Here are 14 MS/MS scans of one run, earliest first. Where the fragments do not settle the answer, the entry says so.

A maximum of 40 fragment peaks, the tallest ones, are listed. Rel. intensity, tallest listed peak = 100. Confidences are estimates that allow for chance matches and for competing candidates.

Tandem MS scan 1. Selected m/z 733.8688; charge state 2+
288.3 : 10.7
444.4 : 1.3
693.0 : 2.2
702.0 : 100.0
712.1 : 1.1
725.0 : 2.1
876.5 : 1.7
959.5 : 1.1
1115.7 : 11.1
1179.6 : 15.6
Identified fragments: y2+ 288.3; b2+ 444.4; precursor-H2O++ 725.0; y7+ 876.5; b8+ 1179.6
Sequence: (+229.16)-TLM(+15.99)GQC(+57.02)QDLR
Est. probability: 90%
PTMs: a TMT 6/10/11-plex tag on the N-terminus, oxidation on M3 and carbamidomethylation on C6
Calculated monoisotopic mass: 1465.7220 Da
Precursor error: +0.7 ppm
Share of listed intensity explained: 21%
Backbone bonds with an ion: 3 of 9
Precursor neutral mass: 1465.723 Da

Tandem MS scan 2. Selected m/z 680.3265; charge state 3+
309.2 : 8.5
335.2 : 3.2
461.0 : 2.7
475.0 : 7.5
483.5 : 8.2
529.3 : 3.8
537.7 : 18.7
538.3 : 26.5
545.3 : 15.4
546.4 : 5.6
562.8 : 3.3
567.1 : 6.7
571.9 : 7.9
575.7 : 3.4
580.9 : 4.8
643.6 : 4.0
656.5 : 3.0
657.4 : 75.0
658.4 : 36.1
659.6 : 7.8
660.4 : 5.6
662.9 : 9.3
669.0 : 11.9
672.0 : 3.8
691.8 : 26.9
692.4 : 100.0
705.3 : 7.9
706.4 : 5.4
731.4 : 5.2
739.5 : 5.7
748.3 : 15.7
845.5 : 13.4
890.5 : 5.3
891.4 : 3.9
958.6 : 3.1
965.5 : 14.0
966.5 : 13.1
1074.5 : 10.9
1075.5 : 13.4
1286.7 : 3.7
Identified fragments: y2+ 335.2; b7++ 483.5; y9++ 537.7; y4+ 545.3; y4+ 13C 546.4; y11++ 643.6; b4+ 657.4; b4+ 13C 658.4; y12++ 691.8; y5+ 705.3; b12++ 748.3; y7+ 890.5; y7+ 13C 891.4; b7+ 965.5; y9+ 1074.5
Sequence: (+229.16)-ESPNPPNPSGQC(+57.02)PIC(+57.02)R
Est. probability: 90%
PTMs: a TMT 6/10/11-plex tag on the N-terminus, carbamidomethylation on C12 and carbamidomethylation on C15
Calculated monoisotopic mass: 2037.9563 Da
Precursor error: +0.7 ppm
Share of listed intensity explained: 47%
Backbone bonds with an ion: 7 of 15
Precursor neutral mass: 2037.958 Da

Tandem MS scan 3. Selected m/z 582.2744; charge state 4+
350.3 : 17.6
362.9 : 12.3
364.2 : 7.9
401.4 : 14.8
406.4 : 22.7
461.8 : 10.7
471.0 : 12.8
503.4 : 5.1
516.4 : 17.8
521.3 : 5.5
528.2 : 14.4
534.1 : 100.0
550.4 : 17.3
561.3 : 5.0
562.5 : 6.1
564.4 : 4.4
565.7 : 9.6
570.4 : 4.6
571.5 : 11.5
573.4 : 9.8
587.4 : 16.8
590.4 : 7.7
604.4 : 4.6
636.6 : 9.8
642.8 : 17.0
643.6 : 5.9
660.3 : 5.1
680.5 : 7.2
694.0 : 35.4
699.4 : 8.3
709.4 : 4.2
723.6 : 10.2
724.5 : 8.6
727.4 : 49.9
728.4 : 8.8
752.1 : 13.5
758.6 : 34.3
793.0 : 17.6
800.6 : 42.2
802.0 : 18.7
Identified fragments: y6++ 362.9; b4++ 364.2; y3+ 401.4; y7++ 406.4; y8++ 471.0; b2+ 503.4; y4+ 516.4; b7++ 521.3; y9++ or y14-H2O+++ 528.2; y14+++ 534.1; y5-NH3+ 570.4; y5+ 587.4; b3+ 590.4; b9++ 636.6; b10++ 694.0; a4+ 699.4; b4-H2O+ 709.4; y12++ 723.6; b4+ 727.4; b4+ 13C 728.4; y13++ 752.1; b11++ 758.6; b12-H2O++ 793.0; y14++ 800.6; b12++ 802.0
Sequence: (+229.16)-LC(+57.02)SHPGC(+57.02)TEDESHADLLR
Est. probability: 99%
PTMs: a TMT 6/10/11-plex tag on the N-terminus, carbamidomethylation on C2 and carbamidomethylation on C7
Calculated monoisotopic mass: 2325.0681 Da
Precursor error: +0.2 ppm
Share of listed intensity explained: 78%
Backbone bonds with an ion: 13 of 17
Precursor neutral mass: 2325.068 Da

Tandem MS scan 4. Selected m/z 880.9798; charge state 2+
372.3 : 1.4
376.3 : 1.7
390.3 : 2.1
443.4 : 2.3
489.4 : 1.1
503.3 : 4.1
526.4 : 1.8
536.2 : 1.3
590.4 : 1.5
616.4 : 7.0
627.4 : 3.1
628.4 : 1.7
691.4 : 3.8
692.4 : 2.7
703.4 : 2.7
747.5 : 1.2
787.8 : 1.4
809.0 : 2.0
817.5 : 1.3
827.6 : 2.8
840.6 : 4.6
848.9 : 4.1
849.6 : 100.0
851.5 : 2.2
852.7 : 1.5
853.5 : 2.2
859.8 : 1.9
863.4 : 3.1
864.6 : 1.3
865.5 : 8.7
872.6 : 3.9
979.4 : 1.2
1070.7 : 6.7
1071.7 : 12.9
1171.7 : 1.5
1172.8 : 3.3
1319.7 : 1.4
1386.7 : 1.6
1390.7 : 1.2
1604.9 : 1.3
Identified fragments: y1+ 376.3; b3+ 443.4; y2+ 489.4; b5+ 691.4; y4+ 747.5; y7+ 1070.7
Sequence: (+229.16)-AAAM(+15.99)TPPEEELK(+229.16)
Est. probability: 90%
PTMs: a TMT 6/10/11-plex tag on the N-terminus, oxidation on M4 and a TMT 6/10/11-plex tag on K12
Calculated monoisotopic mass: 1759.9432 Da
Precursor error: +1.1 ppm
Share of listed intensity explained: 8%
Backbone bonds with an ion: 5 of 11
Precursor neutral mass: 1759.945 Da

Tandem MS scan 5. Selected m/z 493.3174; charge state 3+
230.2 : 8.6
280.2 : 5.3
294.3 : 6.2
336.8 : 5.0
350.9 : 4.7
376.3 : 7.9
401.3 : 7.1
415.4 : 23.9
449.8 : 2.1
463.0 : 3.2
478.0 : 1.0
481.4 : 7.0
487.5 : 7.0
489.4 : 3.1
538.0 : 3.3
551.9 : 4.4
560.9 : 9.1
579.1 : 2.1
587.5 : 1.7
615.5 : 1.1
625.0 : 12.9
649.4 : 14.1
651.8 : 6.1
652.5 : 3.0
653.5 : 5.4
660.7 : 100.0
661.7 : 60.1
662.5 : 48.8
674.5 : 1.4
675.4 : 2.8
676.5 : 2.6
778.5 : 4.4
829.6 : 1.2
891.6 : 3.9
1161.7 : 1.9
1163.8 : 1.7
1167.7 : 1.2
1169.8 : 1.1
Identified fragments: b1++ 294.3; y1+ 376.3; b6++ 551.9; b1+ 587.5; y3+ 660.7; b2+ 674.5; y6+ 891.6
Sequence: (+229.16)-K(+229.16)SGSRQK(+229.16)
Est. probability: 40%
Competing matches: (+229.16)-K(+229.16)SSMPIK(+229.16) (prob. 20%)
The evidence is split between these peptides.
Precursor neutral mass: 1476.930 Da

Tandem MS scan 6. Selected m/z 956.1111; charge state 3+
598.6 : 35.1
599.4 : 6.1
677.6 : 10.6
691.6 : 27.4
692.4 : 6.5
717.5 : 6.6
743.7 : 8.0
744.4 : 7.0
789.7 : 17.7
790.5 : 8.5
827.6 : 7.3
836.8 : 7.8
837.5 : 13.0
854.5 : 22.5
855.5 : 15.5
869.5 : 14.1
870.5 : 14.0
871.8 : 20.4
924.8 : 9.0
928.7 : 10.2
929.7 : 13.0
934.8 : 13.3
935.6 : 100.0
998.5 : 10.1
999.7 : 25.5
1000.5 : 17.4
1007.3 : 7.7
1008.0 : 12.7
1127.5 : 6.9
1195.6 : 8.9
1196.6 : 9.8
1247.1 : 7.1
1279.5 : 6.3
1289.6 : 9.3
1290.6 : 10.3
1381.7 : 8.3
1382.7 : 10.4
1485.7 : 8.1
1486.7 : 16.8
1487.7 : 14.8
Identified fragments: b9++ 598.6; b10++ 691.6; b5+ 717.5; y10++ 743.7; b12++ 789.7; y11-H2O++ 827.6; y11++ 836.8; b6-NH3+ 837.5; b6+ 854.5; b6+ 13C 855.5; y5+ 869.5; y6+ 998.5; b15++ 999.7; y14++ 1007.3; b9+ 1195.6; y8+ 1289.6; b10+ 1381.7; y10+ 1485.7
Sequence: (+229.16)-TQSGNHPEDWPVYQEGC(+57.02)M(+15.99)EK(+229.16)
Est. probability: 90%
PTMs: a TMT 6/10/11-plex tag on the N-terminus, carbamidomethylation on C17, oxidation on M18 and a TMT 6/10/11-plex tag on K20
Calculated monoisotopic mass: 2865.3104 Da
Precursor error: +0.4 ppm
Share of listed intensity explained: 43%
Backbone bonds with an ion: 7 of 19
Precursor neutral mass: 2865.311 Da

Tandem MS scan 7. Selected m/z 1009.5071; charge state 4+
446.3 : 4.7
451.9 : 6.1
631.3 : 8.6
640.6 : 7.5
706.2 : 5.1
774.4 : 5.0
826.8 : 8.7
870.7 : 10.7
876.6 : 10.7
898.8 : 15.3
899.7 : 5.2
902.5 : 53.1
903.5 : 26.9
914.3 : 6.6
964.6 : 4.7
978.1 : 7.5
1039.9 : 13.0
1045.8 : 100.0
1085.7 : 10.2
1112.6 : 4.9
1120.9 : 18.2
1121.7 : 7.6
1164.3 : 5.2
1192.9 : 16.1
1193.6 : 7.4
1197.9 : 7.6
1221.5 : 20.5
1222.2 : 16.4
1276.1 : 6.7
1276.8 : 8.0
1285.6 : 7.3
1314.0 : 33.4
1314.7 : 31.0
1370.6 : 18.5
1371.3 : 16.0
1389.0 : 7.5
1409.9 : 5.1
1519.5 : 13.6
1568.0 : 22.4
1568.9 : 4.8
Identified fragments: y4+ 446.3; b7++ 451.9; y6+ 631.3; b6+ 774.4; b15++ 826.8; y18++ or b17++ 898.8; b7+ 902.5; b7+ 13C 903.5; y22++ or b21++ 1120.9; y23++ 1164.3; y24++ 1192.9; y25++ 1221.5; y26++ 1285.6; y27++ 1314.0; y28++ or y14-H2O+ 1370.6; b12+ 1409.9
Sequence: (+229.16)-SQASGNQPPSILGQGGSAQNMGPRPGAPSQGLFGQPSSR
Est. probability: 90%
PTMs: a TMT 6/10/11-plex tag on the N-terminus
Calculated monoisotopic mass: 4033.9980 Da
Precursor error: +0.3 ppm
Share of listed intensity explained: 43%
Backbone bonds with an ion: 9 of 38
Precursor neutral mass: 4033.999 Da

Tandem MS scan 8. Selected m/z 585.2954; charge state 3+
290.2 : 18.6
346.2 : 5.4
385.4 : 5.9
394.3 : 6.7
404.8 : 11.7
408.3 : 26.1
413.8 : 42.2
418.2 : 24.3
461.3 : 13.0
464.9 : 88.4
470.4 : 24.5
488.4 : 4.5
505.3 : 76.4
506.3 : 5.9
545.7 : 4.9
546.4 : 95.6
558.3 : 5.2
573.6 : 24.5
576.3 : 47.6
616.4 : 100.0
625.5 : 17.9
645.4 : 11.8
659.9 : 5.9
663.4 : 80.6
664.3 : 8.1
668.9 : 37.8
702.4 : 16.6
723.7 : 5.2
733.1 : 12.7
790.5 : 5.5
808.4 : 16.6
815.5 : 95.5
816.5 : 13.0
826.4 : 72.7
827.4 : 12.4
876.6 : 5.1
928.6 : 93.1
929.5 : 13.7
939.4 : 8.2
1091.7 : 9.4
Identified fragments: y2+ 290.2; y7-H2O++ 404.8; b6++ 408.3; y7++ 413.8; y3+ 418.2; y8-H2O++ 461.3; b7++ 464.9; y8++ 470.4; y4+ 505.3; y4+ 13C 506.3; b8++ 546.4; y5-H2O+ 558.3; y5+ 576.3; b10-H2O++ 616.4; b10++ 625.5; b4+ 645.4; b11-H2O++ 659.9; y6+ 663.4; y6+ 13C 664.3; b11++ 668.9; b5+ 702.4; b12++ 733.1; b13++ 790.5; y7-H2O+ 808.4; b6+ 815.5; b6+ 13C 816.5; y7+ 826.4; y7+ 13C 827.4; b7+ 928.6; b7+ 13C 929.5; y8+ 939.4; b8+ 1091.7
Sequence: (+229.16)-WGGDGLLYSASQDR
Est. probability: 99%
PTMs: a TMT 6/10/11-plex tag on the N-terminus
Calculated monoisotopic mass: 1752.8634 Da
Precursor error: +0.6 ppm
Share of listed intensity explained: 95%
Backbone bonds with an ion: 10 of 13
Precursor neutral mass: 1752.864 Da

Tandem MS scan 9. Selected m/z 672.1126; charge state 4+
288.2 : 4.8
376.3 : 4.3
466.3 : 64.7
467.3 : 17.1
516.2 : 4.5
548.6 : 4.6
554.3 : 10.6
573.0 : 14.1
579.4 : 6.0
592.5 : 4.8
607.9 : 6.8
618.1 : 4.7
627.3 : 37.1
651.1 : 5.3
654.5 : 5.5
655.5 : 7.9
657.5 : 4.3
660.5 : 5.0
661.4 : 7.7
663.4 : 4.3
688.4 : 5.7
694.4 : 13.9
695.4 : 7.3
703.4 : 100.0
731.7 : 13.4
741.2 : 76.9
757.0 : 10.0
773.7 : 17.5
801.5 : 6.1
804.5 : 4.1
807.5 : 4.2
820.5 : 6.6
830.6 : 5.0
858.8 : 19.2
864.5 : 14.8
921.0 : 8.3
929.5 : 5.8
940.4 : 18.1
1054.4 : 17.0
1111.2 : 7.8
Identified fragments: y4+ 466.3; b14+++ 573.0; y5+ 579.4; b15+++ 627.3; y6+ 694.4; b17+++ 703.4; b18+++ 741.2; b12++ 773.7; y7+ 807.5; b14++ 858.8; b15++ 940.4; b17++ 1054.4
Sequence: (+229.16)-QHEAQHGVTSLQLGYIDLPPPR
Est. probability: 90%
PTMs: a TMT 6/10/11-plex tag on the N-terminus
Calculated monoisotopic mass: 2684.4237 Da
Precursor error: -0.9 ppm
Share of listed intensity explained: 66%
Backbone bonds with an ion: 6 of 21
Precursor neutral mass: 2684.421 Da

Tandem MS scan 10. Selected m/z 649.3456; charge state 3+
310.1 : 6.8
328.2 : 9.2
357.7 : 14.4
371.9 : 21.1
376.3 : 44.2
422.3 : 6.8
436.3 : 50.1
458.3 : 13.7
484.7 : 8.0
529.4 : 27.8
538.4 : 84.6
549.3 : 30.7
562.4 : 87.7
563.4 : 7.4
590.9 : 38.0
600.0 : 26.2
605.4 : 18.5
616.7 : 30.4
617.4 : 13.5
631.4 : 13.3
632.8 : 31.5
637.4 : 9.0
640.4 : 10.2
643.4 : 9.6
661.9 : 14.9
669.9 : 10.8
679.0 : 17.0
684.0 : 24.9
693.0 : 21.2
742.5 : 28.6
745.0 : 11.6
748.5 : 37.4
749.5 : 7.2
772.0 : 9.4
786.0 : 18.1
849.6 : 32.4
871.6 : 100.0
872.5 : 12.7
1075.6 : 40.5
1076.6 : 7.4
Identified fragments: b4++ 371.9; y1+ 376.3; b5++ 436.3; b2+ 458.3; b6++ 484.7; y6-H2O++ 529.4; y6++ 538.4; b7++ 549.3; y2+ 562.4; y2+ 13C 563.4; b8-H2O++ 590.9; b8++ 600.0; b3+ 605.4; precursor-H2O+++ 643.4; b9-H2O++ 684.0; b9++ 693.0; b4+ 742.5; y9++ 745.0; y3+ 748.5; y3+ 13C 749.5; b10++ 786.0; y4+ 849.6; b5+ 871.6; b5+ 13C 872.5; y6+ 1075.6; y6+ 13C 1076.6
Sequence: (+229.16)-VEFHEPETWWK(+229.16)
Est. probability: 99%
PTMs: a TMT 6/10/11-plex tag on the N-terminus and a TMT 6/10/11-plex tag on K11
Calculated monoisotopic mass: 1945.0140 Da
Precursor error: +0.5 ppm
Share of listed intensity explained: 80%
Backbone bonds with an ion: 9 of 10
Precursor neutral mass: 1945.015 Da

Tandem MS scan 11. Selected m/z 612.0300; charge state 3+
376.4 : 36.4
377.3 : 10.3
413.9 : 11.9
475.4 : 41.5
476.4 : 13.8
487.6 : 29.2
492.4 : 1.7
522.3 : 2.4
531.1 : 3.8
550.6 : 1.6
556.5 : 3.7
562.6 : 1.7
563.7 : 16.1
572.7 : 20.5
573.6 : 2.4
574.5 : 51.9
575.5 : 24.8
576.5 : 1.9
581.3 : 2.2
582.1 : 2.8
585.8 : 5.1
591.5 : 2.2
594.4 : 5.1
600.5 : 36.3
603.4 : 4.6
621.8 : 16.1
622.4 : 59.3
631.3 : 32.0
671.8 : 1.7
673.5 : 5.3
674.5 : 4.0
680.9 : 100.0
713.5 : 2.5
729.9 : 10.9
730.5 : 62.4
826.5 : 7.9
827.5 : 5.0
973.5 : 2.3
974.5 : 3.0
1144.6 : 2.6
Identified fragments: y1+ 376.4; y1+ 13C 377.3; b5++ 413.9; y2+ 475.4; y2+ 13C 476.4; b6++ 487.6; b7++ 531.1; y3-H2O+ 556.5; b8-H2O++ 572.7; y3+ 574.5; y3+ 13C 575.5; b8++ 581.3; b9-H2O++ 621.8; b9++ 631.3; y4+ 673.5; b10++ 680.9; b4+ 713.5; b5+ 826.5; b5+ 13C 827.5; b6+ 973.5; b8-NH3+ 1144.6
Sequence: (+229.16)-EEPQLFSTVVVK(+229.16)
Est. probability: 99%
PTMs: a TMT 6/10/11-plex tag on the N-terminus and a TMT 6/10/11-plex tag on K12
Calculated monoisotopic mass: 1833.0653 Da
Precursor error: +1.5 ppm
Share of listed intensity explained: 65%
Backbone bonds with an ion: 8 of 11
Precursor neutral mass: 1833.068 Da

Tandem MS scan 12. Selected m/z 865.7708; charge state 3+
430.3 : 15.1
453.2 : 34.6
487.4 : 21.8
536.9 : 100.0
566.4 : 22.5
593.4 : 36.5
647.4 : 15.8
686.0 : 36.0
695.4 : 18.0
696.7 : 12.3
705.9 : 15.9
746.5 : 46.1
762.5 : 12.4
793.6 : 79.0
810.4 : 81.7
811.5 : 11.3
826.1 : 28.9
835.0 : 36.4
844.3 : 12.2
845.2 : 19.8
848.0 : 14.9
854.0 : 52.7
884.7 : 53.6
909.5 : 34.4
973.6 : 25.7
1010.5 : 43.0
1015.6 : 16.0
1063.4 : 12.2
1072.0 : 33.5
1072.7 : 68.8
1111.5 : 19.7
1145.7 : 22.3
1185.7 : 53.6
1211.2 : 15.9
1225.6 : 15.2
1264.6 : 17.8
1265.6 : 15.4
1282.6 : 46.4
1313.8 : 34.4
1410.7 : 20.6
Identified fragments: b6++ 430.3; y3+ 453.2; b7++ 487.4; b8++ 536.9; y4+ 566.4; b9++ 593.4; b4+ 647.4; b11++ 686.0; y5+ 695.4; y12++ 705.9; b5+ 746.5; y13++ 762.5; b13++ 793.6; y6+ 810.4; y6+ 13C 811.5; b14-H2O++ 835.0; b14++ 844.3; b15-H2O++ 884.7; y7+ 909.5; b7+ 973.6; y8+ 1010.5; b17++ 1015.6; b18-H2O++ 1063.4; b18++ 1072.0; b8+ 1072.7; y9+ 1111.5; b19++ 1145.7; b9+ 1185.7; b20++ 1211.2; y10+ 1225.6; y11-H2O+ 1264.6; y11-H2O+ 13C 1265.6; y11+ 1282.6; b10+ 1313.8; y12+ 1410.7
Sequence: (+229.16)-SSNEVLNVIQGNTTVDELM(+15.99)MR
Est. probability: 65%
Competing matches: (+229.16)-SSNEVLNVIQGNTTVDELMM(+15.99)R (prob. 30%)
Localization is not certain.
Precursor neutral mass: 2594.291 Da

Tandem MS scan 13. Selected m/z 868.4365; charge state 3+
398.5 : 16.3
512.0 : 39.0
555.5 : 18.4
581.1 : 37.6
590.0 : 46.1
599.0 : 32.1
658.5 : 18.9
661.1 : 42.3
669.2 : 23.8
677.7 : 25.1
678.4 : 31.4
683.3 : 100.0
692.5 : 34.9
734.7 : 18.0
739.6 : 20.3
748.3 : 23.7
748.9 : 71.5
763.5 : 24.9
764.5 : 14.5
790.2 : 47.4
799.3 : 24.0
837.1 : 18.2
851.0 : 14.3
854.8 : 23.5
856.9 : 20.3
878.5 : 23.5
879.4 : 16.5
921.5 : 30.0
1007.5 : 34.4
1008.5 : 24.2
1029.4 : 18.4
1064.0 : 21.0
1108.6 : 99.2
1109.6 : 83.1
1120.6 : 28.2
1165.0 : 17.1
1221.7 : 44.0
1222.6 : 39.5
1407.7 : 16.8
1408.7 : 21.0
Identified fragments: b4++ 398.5; b6++ 512.0; b7++ 555.5; b8++ 599.0; b3+ 658.5; b10-H2O++ or y13-NH3++ 739.6; b10++ or y13++ 748.3; y7+ 763.5; y7+ 13C 764.5; b11-H2O++ 790.2; b11++ 799.3; y8+ 878.5; y8+ 13C 879.4; y9+ 1007.5; y9+ 13C 1008.5; y10+ 1108.6; b18++ 1165.0; y11+ 1221.7; y11+ 13C 1222.6; y12+ 1407.7
Sequence: (+229.16)-WLEHLNSSWITEDSESIATR
Est. probability: 99%
PTMs: a TMT 6/10/11-plex tag on the N-terminus
Calculated monoisotopic mass: 2602.2866 Da
Precursor error: +0.4 ppm
Share of listed intensity explained: 46%
Backbone bonds with an ion: 11 of 19
Precursor neutral mass: 2602.288 Da

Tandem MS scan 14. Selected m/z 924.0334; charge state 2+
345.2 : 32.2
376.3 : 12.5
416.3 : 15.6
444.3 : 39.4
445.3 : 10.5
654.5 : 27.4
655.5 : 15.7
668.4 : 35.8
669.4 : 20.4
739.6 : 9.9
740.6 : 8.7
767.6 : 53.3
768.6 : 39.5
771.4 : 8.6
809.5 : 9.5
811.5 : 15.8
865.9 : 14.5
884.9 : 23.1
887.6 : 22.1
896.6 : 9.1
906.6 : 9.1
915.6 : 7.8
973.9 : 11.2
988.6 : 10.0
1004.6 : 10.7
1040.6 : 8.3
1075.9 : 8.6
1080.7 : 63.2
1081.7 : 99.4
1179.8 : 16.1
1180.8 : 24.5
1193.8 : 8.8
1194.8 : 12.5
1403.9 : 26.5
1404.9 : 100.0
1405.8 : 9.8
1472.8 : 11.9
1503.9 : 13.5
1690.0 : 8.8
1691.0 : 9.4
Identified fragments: b1+ 345.2; y1+ 376.3; a2+ 416.3; b2+ 444.3; b2+ 13C 445.3; b4+ 654.5; y3+ 668.4; y3+ 13C 669.4; a5+ 739.6; b5+ 767.6; y5+ 896.6; y7+ 1080.7; b9+ 1179.8; y8+ 1193.8; y10+ 1403.9
Sequence: (+229.16)-DVPLLPSLDYEK(+229.16)
Est. probability: 99%
PTMs: a TMT 6/10/11-plex tag on the N-terminus and a TMT 6/10/11-plex tag on K12
Calculated monoisotopic mass: 1846.0494 Da
Precursor error: +1.6 ppm
Share of listed intensity explained: 43%
Backbone bonds with an ion: 7 of 11
Precursor neutral mass: 1846.052 Da

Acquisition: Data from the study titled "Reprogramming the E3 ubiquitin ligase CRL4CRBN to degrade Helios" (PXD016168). Sample from Homo sapiens. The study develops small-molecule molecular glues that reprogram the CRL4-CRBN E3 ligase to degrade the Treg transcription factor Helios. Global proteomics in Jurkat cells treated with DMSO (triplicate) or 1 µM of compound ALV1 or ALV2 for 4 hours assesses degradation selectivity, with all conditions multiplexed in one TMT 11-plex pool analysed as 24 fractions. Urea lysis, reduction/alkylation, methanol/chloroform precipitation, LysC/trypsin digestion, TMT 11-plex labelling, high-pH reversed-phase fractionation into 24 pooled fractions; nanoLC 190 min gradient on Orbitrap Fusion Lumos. Proteolysis was carried out with trypsin. Spectra were recorded on Orbitrap Fusion Lumos using CID fragmentation. The fragment scans are low resolution (about ±0.5 m/z).